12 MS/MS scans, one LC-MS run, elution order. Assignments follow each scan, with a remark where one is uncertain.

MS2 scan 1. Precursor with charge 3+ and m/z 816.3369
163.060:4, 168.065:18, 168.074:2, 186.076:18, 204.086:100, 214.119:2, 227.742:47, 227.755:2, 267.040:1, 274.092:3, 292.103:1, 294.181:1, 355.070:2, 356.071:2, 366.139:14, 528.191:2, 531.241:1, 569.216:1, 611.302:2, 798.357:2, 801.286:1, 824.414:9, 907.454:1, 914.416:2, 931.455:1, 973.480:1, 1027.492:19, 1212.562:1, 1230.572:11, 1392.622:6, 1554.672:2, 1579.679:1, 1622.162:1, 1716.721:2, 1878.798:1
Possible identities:
- NVTDTFK with an N-glycan of about 1623 Da, composition not settled (0.90)
Matched peaks: 168.065: HexNAc-2H2O oxonium | 186.076: HexNAc-H2O oxonium | 204.086: HexNAc oxonium | 214.119: b2 | 294.181: y2 | 366.139: HexHexNAc oxonium | 528.191: Hex2HexNAc oxonium | 531.241: b5 | 611.302: y5 | 824.414: Y0 | 1027.492: Y1 | 1230.572: Y2 | 1392.622: Y3 | 1554.672: Y4 | 1716.721: Y5

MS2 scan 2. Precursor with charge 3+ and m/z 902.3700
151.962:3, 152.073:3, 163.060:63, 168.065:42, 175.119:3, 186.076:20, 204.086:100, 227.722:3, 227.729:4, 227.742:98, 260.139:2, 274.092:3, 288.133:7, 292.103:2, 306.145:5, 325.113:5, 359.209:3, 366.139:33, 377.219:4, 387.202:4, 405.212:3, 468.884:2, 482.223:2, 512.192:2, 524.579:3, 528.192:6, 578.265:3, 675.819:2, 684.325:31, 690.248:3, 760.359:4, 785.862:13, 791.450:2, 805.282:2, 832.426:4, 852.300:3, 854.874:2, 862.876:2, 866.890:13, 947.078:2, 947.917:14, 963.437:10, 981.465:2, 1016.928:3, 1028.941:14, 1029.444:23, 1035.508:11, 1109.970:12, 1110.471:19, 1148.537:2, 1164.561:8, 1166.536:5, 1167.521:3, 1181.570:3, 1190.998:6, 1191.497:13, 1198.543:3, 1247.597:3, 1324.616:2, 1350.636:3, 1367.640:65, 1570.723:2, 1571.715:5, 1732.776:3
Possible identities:
- FGTVPNGSTER plus an N-glycan near 1541 Da; its composition is open (0.90)
Matched peaks: 168.065: HexNAc-2H2O oxonium | 175.119: y1 | 186.076: HexNAc-H2O oxonium | 204.086: HexNAc oxonium | 288.133: b3-18 | 306.145: b3 | 366.139: HexHexNAc oxonium | 377.219: a4 | 387.202: b4-18 | 405.212: b4 | 528.192: Hex2HexNAc oxonium | 578.265: Y3^3 | 684.325: Y1^2 | 760.359: b8 | 785.862: Y2^2 | 866.890: Y3^2 | 947.917: Y4^2 | 1028.941: Y5^2 | 1029.444: Y5^2+i | 1164.561: Y0 | 1367.640: Y1 | 1570.723: Y2 | 1571.715: Y2+i | 1732.776: Y3

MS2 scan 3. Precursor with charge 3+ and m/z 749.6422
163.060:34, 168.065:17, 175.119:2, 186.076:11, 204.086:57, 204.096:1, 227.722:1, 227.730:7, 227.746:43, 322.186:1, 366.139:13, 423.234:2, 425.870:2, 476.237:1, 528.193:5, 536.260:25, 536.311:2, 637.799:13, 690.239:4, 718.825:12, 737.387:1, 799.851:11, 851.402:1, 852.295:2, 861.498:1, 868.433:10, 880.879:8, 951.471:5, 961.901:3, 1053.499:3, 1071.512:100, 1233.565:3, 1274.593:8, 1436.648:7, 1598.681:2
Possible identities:
- M(ox)SN(HexNAc2Hex5Fuc1)ITFR (0.90)
Matched peaks: 168.065: HexNAc-2H2O oxonium | 175.119: y1 | 186.076: HexNAc-H2O oxonium | 204.086: HexNAc oxonium | 322.186: y2 | 366.139: HexHexNAc oxonium | 423.234: y3 | 528.193: Hex2HexNAc oxonium | 536.311: y4 | 718.825: Y2+Fuc^2 | 737.387: y6 | 1233.565: Y1+Fuc | 1436.648: Y2+Fuc

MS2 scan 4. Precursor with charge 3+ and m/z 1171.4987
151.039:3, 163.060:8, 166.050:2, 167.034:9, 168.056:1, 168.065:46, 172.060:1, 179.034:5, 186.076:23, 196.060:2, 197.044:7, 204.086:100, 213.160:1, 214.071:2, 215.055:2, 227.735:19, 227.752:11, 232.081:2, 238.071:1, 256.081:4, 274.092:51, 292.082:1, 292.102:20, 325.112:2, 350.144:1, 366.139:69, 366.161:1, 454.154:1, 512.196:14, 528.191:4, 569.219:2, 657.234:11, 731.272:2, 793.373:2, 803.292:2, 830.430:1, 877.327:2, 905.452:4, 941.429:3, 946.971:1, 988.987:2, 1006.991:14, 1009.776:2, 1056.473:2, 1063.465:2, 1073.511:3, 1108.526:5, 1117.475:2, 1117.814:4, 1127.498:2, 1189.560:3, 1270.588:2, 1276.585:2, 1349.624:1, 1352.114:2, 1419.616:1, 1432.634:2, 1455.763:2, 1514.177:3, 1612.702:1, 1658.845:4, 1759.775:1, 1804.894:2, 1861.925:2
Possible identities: no peptide assigned

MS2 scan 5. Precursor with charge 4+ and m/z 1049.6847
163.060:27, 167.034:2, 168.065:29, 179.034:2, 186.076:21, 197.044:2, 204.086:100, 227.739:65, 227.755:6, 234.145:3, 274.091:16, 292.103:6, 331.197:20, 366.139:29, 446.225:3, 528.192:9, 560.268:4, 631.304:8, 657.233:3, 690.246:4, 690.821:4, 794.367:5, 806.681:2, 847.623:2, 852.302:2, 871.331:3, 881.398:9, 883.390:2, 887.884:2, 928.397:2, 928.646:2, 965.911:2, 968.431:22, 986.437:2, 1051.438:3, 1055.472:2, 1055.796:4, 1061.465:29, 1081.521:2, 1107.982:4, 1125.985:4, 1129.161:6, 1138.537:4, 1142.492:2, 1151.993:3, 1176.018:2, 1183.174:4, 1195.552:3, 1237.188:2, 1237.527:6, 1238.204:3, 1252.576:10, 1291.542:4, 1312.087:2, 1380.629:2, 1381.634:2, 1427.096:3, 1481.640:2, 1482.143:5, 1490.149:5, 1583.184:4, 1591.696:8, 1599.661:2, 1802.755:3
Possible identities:
- ENDTGIVGQHSSC(cam)DVQGGGISSYANDPSK, glycosylated (about 1216 Da of glycan, composition uncertain) (0.90)
Matched peaks: 168.065: HexNAc-2H2O oxonium | 186.076: HexNAc-H2O oxonium | 204.086: HexNAc oxonium | 234.145: y2 | 331.197: y3 | 366.139: HexHexNAc oxonium | 446.225: y4 | 528.192: Hex2HexNAc oxonium | 560.268: y5 | 631.304: y6 | 690.821: y14^2 | 794.367: y7 | 881.398: y8 | 968.431: y9 | 1061.465: Y1^3 | 1081.521: y10 | 1125.985: y22^2 | 1129.161: Y2^3 | 1138.537: y11 | 1183.174: Y3^3 | 1195.552: y12 | 1237.188: Y4^3 | 1237.527: Y4^3+i | 1252.576: y13 | 1380.629: y14 | 1381.634: y14+i | 1490.149: Y0^2 | 1591.696: Y1^2 | 1599.661: b15

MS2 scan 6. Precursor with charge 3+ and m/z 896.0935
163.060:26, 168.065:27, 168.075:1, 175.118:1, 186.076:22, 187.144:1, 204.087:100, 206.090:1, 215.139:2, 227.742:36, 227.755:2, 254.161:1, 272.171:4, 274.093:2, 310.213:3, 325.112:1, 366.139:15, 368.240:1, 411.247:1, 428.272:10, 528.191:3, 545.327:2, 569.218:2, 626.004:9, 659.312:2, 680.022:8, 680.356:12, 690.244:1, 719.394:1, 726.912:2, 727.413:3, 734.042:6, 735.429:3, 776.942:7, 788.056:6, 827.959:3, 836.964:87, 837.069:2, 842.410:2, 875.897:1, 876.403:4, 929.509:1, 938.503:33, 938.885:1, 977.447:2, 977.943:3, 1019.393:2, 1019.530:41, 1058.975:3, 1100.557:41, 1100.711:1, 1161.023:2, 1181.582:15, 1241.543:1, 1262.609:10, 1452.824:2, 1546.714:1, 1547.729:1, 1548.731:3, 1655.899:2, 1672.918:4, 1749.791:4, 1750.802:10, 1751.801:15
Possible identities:
- LTIVN(HexNAc2Hex5)SSVLDRPR (0.90)
Matched peaks: 168.065: HexNAc-2H2O oxonium | 175.118: y1 | 186.076: HexNAc-H2O oxonium | 187.144: a2 | 204.087: HexNAc oxonium | 215.139: b2 | 254.161: y2-18 | 272.171: y2 | 310.213: b3-18 | 366.139: HexHexNAc oxonium | 411.247: y3-17 | 428.272: y3 | 528.191: Hex2HexNAc oxonium | 626.004: Y2^3 | 680.022: Y3^3 | 680.356: Y3^3+i | 734.042: Y4^3 | 735.429: Y0^2 | 788.056: Y5^3 | 836.964: Y1^2 | 929.509: y8 | 938.503: Y2^2 | 1019.530: Y3^2 | 1100.557: Y4^2 | 1181.582: Y5^2 | 1672.918: Y1

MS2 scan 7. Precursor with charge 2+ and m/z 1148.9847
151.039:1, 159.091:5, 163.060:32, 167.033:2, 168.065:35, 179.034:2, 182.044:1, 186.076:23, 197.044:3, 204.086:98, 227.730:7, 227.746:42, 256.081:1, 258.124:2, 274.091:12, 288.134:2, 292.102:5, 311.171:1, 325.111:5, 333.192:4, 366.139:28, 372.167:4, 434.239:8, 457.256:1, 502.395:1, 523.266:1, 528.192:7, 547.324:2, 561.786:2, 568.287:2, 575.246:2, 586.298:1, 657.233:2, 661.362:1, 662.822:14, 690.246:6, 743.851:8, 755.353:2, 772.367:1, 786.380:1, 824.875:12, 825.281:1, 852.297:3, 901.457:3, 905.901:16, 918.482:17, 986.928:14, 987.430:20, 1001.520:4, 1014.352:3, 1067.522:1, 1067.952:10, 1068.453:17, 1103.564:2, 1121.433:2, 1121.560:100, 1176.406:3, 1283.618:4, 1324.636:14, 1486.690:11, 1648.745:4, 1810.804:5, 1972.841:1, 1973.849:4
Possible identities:
- WANITWK plus an N-glycan near 1378 Da; its composition is open (0.90)
Matched peaks: 159.091: immonium W | 168.065: HexNAc-2H2O oxonium | 186.076: HexNAc-H2O oxonium | 204.086: HexNAc oxonium | 258.124: b2 | 288.134: internal TW | 333.192: y2 | 366.139: HexHexNAc oxonium | 372.167: b3 | 434.239: y3 | 528.192: Hex2HexNAc oxonium | 547.324: y4 | 568.287: b5-18 | 586.298: b5 | 661.362: y5 | 662.822: Y2^2 | 743.851: Y3^2 | 755.353: b6-17 | 772.367: b6 | 824.875: Y4^2 | 905.901: Y5^2 | 918.482: Y0 | 1121.560: Y1 | 1324.636: Y2 | 1486.690: Y3 | 1648.745: Y4 | 1810.804: Y5

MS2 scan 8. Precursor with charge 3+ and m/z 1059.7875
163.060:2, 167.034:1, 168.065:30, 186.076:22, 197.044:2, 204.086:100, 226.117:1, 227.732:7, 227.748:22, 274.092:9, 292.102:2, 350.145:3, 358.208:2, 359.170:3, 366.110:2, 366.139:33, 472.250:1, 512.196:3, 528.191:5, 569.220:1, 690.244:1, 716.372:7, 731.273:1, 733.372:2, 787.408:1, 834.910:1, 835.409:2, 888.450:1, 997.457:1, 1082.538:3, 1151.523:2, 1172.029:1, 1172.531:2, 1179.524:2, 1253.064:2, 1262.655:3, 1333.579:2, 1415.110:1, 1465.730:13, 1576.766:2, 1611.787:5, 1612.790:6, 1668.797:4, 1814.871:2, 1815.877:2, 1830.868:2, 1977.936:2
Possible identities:
- INFTAPFNPNK with an N-glycan of about 1915 Da, composition not settled (0.90)
Matched peaks: 168.065: HexNAc-2H2O oxonium | 186.076: HexNAc-H2O oxonium | 204.086: HexNAc oxonium | 358.208: y3 | 359.170: internal PFN | 366.139: HexHexNAc oxonium | 472.250: y4 | 512.196: HexHexNAcFuc oxonium | 528.191: Hex2HexNAc oxonium | 716.372: y6 | 733.372: Y1^2 | 787.408: y7 | 834.910: Y2^2 | 835.409: Y2^2+i | 888.450: y8 | 1262.655: Y0 | 1465.730: Y1 | 1611.787: Y1+Fuc | 1612.790: Y1+Fuc+i | 1668.797: Y2 | 1814.871: Y2+Fuc | 1815.877: Y2+Fuc+i | 1830.868: Y3

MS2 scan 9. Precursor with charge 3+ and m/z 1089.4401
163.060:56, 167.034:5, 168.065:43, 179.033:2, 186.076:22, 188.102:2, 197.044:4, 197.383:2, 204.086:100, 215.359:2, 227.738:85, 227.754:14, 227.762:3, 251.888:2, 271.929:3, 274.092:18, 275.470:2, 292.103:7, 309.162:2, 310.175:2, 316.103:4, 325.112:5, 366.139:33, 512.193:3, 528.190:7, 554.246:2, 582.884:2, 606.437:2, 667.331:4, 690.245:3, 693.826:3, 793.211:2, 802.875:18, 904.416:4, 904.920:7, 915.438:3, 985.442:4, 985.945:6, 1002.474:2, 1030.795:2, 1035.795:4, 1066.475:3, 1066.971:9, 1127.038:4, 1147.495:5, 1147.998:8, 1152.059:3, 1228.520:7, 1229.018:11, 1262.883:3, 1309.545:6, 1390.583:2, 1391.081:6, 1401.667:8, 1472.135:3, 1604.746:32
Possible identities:
- VWNSTFIEDYK with an N-glycan of about 1865 Da, composition not settled (0.90)
Matched peaks: 168.065: HexNAc-2H2O oxonium | 186.076: HexNAc-H2O oxonium | 204.086: HexNAc oxonium | 310.175: y2 | 366.139: HexHexNAc oxonium | 528.190: Hex2HexNAc oxonium | 554.246: y4 | 667.331: y5 | 802.875: Y1^2 | 904.416: Y2^2 | 904.920: Y2^2+i | 915.438: y7 | 985.442: y8-17 | 1002.474: y8 | 1066.475: Y4^2 | 1147.495: Y5^2 | 1147.998: Y5^2+i | 1401.667: Y0 | 1604.746: Y1

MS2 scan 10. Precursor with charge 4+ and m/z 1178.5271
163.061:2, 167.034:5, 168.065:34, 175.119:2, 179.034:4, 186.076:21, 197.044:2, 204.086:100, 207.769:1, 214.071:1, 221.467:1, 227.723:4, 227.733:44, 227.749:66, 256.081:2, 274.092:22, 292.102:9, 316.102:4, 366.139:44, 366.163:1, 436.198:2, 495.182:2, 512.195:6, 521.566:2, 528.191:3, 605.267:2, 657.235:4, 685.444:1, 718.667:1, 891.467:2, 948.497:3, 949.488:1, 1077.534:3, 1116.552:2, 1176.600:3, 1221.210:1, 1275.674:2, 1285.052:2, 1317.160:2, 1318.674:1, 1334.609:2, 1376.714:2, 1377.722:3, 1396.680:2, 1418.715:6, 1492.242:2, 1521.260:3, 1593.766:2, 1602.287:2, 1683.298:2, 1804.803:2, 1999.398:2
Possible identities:
- GSQGQFPLTQNVTVVEGGTAILTC(cam)R carrying about 2077 Da of N-glycan of unsettled composition, taking the precursor as the M+1 isotope peak (0.90)
Matched peaks: 168.065: HexNAc-2H2O oxonium | 175.119: y1 | 186.076: HexNAc-H2O oxonium | 204.086: HexNAc oxonium | 366.139: HexHexNAc oxonium | 436.198: y3 | 512.195: HexHexNAcFuc oxonium | 528.191: Hex2HexNAc oxonium | 605.267: b6 | 891.467: y8 | 948.497: y9 | 1077.534: y10 | 1176.600: y11 | 1275.674: y12 | 1317.160: Y0^2 | 1376.714: y13 | 1377.722: y13+i | 1418.715: Y1^2

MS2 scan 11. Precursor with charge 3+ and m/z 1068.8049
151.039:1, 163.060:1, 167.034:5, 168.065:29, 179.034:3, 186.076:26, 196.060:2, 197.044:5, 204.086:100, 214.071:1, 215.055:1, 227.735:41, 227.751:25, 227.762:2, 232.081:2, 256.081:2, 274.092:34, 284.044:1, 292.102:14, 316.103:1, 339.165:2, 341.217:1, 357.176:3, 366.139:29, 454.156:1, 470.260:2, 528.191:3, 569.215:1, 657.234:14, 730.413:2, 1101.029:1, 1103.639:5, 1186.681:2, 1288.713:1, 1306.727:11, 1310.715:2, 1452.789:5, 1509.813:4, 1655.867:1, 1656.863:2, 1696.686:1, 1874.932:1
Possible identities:
- ELNILFLN(HexNAc5Hex4Fuc1NeuAc1)K (0.90)
Matched peaks: 168.065: HexNAc-2H2O oxonium | 186.076: HexNAc-H2O oxonium | 204.086: HexNAc oxonium | 274.092: NeuAc-H2O oxonium | 292.102: NeuAc oxonium | 339.165: b3-18 | 341.217: internal LNI | 357.176: b3 | 366.139: HexHexNAc oxonium | 470.260: b4 | 528.191: Hex2HexNAc oxonium | 657.234: HexHexNAcNeuAc oxonium | 730.413: b6 | 1103.639: Y0 | 1306.727: Y1 | 1452.789: Y1+Fuc | 1509.813: Y2 | 1655.867: Y2+Fuc | 1656.863: Y2+Fuc+i

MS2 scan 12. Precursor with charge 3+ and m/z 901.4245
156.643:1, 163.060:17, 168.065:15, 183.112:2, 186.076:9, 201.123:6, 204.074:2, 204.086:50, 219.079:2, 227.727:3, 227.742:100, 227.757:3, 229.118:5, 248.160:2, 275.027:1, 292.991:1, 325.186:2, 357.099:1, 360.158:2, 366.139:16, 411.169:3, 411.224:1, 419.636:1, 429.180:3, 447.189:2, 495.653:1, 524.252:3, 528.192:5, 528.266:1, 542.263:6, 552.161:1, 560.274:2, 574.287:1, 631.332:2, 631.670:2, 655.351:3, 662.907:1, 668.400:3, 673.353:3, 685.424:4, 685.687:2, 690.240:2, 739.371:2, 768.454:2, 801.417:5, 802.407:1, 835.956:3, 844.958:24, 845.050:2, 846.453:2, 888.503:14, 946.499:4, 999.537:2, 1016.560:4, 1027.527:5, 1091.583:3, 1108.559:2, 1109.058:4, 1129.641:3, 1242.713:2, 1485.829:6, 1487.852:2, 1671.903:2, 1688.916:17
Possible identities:
- EVMSLLQPLN(HexNAc2Hex5)ITK (0.90)
Matched peaks: 168.065: HexNAc-2H2O oxonium | 186.076: HexNAc-H2O oxonium | 201.123: a2 | 204.086: HexNAc oxonium | 219.079: internal MS | 229.118: b2 | 248.160: y2 | 325.186: internal PLN | 360.158: b3 | 366.139: HexHexNAc oxonium | 429.180: b4-18 | 447.189: b4 | 528.192: Hex2HexNAc oxonium | 542.263: b5-18 | 560.274: b5 | 631.332: Y2^3 | 631.670: Y2^3+i | 655.351: b6-18 | 668.400: y6-17 | 673.353: b6 | 685.424: y6 | 739.371: Y4^3 | 801.417: b7 | 844.958: Y1^2 | 946.499: Y2^2 | 1027.527: Y3^2 | 1108.559: b10-17 | 1485.829: Y0 | 1688.916: Y1

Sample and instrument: Digested with trypsin. Fragmented using HCD.